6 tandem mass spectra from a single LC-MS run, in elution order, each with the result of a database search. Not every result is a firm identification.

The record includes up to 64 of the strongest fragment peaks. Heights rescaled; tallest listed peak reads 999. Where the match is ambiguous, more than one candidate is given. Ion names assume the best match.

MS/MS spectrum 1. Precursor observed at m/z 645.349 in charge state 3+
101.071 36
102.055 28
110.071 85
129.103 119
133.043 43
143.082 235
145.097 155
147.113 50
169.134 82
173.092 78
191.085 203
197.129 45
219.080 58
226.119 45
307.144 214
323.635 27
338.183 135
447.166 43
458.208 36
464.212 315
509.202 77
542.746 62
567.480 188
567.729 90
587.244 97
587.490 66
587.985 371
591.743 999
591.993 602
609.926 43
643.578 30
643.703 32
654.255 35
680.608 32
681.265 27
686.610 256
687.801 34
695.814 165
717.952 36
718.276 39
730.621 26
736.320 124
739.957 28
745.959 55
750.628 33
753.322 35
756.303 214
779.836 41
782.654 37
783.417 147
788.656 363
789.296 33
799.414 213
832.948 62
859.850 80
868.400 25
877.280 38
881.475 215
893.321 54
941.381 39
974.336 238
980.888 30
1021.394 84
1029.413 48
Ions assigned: Imm-Q = 101.071 | Imm-E = 102.055 | y1-H2O = 129.103 | a2 = 145.097 | y1 = 147.113 | b2 = 173.092 | y16+++ = 587.985 | y14++ = 783.417 | y15++ = 832.948 | y16++ = 881.475
Assignment: TAPVAEKAKDYTLQAAEK
How sure: 60%

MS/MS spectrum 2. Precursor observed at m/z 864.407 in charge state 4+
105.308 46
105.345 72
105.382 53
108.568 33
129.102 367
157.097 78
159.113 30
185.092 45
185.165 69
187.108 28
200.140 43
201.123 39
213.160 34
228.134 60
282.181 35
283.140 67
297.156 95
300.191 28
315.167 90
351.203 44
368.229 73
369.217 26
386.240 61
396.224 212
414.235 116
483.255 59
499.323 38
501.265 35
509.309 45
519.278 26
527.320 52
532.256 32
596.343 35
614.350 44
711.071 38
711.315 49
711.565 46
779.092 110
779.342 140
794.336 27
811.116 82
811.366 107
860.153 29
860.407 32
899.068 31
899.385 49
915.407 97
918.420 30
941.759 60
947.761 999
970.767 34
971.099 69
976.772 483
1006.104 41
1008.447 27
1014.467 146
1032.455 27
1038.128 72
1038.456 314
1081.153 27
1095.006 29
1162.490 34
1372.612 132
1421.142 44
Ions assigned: y1-H2O = 129.102 | internal SP-CO = 157.097 | internal SP = 185.092 | internal VI-CO = 185.165 | y3-NH3++ = 187.108 | a3 = 200.140 | internal LS = 201.123 | internal VI = 213.160 | b3 = 228.134 | internal LSV-H2O = 282.181 | b4-H2O = 297.156 | internal LSV = 300.191 | b4 = 315.167 | a5 = 386.240 | b5-H2O = 396.224 | b5 = 414.235 | a6 = 499.323 | y4-H2O = 501.265 | b6-H2O = 509.309 | y4 = 519.278 | b6 = 527.320 | b7-H2O = 596.343 | b7 = 614.350 | y6 = 794.336 | precursor-NH3++++ = 860.153 | precursor-NH3++++ isotope = 860.407 | y22+++ = 915.407 | y23+++ = 947.761 | y24+++ = 976.772 | y25+++ = 1014.467 | y22++ = 1372.612 | y23++ = 1421.142
Assignment: GGLSVISPPTEEQQQRPEEEEKPDC[Carbamidomethyl]DEKDK
How sure: 90%
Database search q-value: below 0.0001

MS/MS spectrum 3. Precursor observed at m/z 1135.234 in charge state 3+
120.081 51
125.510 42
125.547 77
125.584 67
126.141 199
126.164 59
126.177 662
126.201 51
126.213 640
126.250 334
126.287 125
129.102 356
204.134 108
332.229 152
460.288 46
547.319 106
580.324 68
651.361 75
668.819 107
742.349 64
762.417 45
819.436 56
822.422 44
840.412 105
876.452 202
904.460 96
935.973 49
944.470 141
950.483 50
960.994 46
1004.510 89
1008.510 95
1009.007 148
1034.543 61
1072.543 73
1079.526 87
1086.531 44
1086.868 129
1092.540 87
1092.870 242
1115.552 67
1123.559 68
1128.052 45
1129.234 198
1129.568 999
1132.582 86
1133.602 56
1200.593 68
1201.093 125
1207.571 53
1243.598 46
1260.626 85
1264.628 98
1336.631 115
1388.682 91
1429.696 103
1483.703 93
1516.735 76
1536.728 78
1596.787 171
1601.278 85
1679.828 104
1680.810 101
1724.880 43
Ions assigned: Imm-F = 120.081 | y1-H2O = 129.102 | y2 = 204.134 | y3 = 332.229 | y4 = 460.288 | y5 = 547.319 | b4 = 580.324 | b5 = 651.361 | b11++ = 668.819 | b12++ = 742.349 | y7 = 762.417 | y8 = 819.436 | b7 = 822.422 | y15++ = 840.412 | y9 = 876.452 | y16++ = 904.460 | b15-NH3++ = 935.973 | b15++ = 944.470 | b8 = 950.483 | y17++ = 960.994 | y10 = 1004.510 | b16++ = 1008.510 | b16++ isotope = 1009.007 | y18++ = 1034.543 | b17++ = 1072.543 | b9 = 1079.526 | y11-NH3 = 1115.552 | b18-NH3++ = 1128.052 | precursor-H2O+++ = 1129.234 | precursor-NH3+++ = 1129.568 | y11 = 1132.582 | b19++ = 1200.593 | b19++ isotope = 1201.093 | b10 = 1207.571 | y12-NH3 = 1243.598 | y12 = 1260.626 | b20++ = 1264.628 | b11 = 1336.631 | y13 = 1388.682 | b12 = 1483.703 | y14 = 1516.735 | b26++ = 1536.728 | b13 = 1596.787 | y15 = 1679.828 | b14 = 1724.880
Assignment: RFYLAGNQEQEFLKYQQQQQGGSQSQKGK
How sure: 99%
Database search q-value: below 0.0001

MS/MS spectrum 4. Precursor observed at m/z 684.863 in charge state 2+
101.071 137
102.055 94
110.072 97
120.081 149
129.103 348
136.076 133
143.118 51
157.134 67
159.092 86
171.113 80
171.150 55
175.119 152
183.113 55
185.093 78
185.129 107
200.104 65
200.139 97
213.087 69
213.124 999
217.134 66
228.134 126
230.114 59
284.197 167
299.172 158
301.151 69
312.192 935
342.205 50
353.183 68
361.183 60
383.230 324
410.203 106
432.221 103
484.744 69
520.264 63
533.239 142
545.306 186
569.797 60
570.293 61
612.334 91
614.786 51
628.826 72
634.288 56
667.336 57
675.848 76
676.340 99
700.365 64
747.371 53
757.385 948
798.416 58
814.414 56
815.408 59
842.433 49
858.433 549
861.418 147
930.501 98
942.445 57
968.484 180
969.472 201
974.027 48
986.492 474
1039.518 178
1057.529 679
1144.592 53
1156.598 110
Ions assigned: Imm-Q = 101.071 | Imm-E = 102.055 | internal VA-CO = 143.118 | internal VA = 171.113 | y1 = 175.119 | internal PD-CO = 185.093 | a2 = 185.129 | internal AQ = 200.104 | internal PD = 213.087 | b2 = 213.124 | internal QT = 230.114 | a3 = 284.197 | internal VAQ = 299.172 | internal AQT = 301.151 | b3 = 312.192 | y3 = 361.183 | b4 = 383.230 | y4 = 432.221 | y9-H2O++ = 484.744 | y10-H2O++ = 520.264 | y5 = 545.306 | y11-H2O++ = 569.797 | y11-NH3++ = 570.293 | b6 = 612.334 | precursor-H2O++ = 675.848 | y7 = 757.385 | y8 = 858.433 | y9-H2O = 968.484 | y9-NH3 = 969.472 | y9 = 986.492 | y10-H2O = 1039.518 | y10 = 1057.529 | y11 = 1156.598
Assignment: [Acetyl]-AVVAQTPDIAGER
How sure: 99%
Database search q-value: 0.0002

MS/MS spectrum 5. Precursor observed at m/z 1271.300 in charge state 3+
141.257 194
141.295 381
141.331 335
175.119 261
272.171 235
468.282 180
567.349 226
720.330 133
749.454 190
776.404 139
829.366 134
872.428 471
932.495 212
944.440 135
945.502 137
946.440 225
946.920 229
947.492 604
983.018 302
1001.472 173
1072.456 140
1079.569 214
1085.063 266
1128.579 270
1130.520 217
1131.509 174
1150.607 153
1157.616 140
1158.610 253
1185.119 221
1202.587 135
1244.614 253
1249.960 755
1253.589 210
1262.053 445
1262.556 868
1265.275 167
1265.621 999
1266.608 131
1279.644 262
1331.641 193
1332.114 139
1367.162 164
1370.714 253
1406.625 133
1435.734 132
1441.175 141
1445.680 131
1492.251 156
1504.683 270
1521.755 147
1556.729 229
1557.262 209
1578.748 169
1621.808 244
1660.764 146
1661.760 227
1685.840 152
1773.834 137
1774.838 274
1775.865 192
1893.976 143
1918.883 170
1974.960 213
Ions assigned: y1 = 175.119 | y6 = 776.404 | b7 = 829.366 | y8 = 932.495 | y16++ = 947.492 | y17++ = 983.018 | b9 = 1072.456 | y9 = 1079.569 | y19++ = 1085.063 | y20++ = 1128.579 | y10 = 1150.607 | y21++ = 1185.119 | precursor-CH4SO+++ = 1249.960 | precursor-H2O+++ = 1265.275 | precursor-NH3+++ = 1265.621 | y11 = 1279.644 | b24++ = 1331.641 | b25++ = 1367.162 | y25++ = 1370.714 | y27++ = 1492.251 | b14 = 1556.729 | y30++ = 1685.840 | y16 = 1893.976 | b18 = 1918.883
Assignment: GKQQEEENEGSNILSGFAPEFLKEAFGVNM[Oxidation]QIVR
How sure: 90%
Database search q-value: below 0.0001

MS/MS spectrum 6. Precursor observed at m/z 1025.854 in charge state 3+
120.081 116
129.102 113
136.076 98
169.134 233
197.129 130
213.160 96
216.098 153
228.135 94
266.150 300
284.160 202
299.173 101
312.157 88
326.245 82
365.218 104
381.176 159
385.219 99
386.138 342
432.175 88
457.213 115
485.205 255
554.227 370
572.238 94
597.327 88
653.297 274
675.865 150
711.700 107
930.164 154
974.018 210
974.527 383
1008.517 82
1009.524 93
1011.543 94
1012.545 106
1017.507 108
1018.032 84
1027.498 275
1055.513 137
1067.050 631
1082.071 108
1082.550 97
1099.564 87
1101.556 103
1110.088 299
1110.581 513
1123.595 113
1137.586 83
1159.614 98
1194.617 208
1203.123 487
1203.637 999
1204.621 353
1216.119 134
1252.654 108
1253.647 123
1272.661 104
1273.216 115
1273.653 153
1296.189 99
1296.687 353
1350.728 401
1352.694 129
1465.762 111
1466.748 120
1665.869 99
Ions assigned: y1-H2O = 129.102 | internal PVS-H2O = 266.150 | internal PVS = 284.160 | internal DPV = 312.157 | b3 = 386.138 | a4 = 457.213 | b4 = 485.205 | b5-H2O = 554.227 | b5 = 572.238 | internal PLATVD = 597.327 | b6-H2O = 653.297 | y11++ = 675.865 | y17++ = 974.018 | y17++ isotope = 974.527 | y8 = 1011.543 | y8 isotope = 1012.545 | y20-NH3++ = 1101.556 | y20++ = 1110.088 | y20++ isotope = 1110.581 | y21-NH3++ = 1194.617 | y21++ = 1203.123 | y22++ = 1252.654 | y11 = 1350.728 | y12 = 1465.762 | y14 = 1665.869
Assignment: [Acetyl]-MDPVSVWGNTPLATVDPEIHDLIEKEK
How sure: 90%
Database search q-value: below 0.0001

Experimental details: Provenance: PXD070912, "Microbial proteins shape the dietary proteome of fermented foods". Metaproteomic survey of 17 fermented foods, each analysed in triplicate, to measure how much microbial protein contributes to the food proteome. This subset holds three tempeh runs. Recorded for this sample: material: tempeh; extract: SDS lysate, S-Trap tryptic peptides. Protease for the digest: trypsin. Which instrument and fragmentation? Orbitrap Exploris 480 and HCD.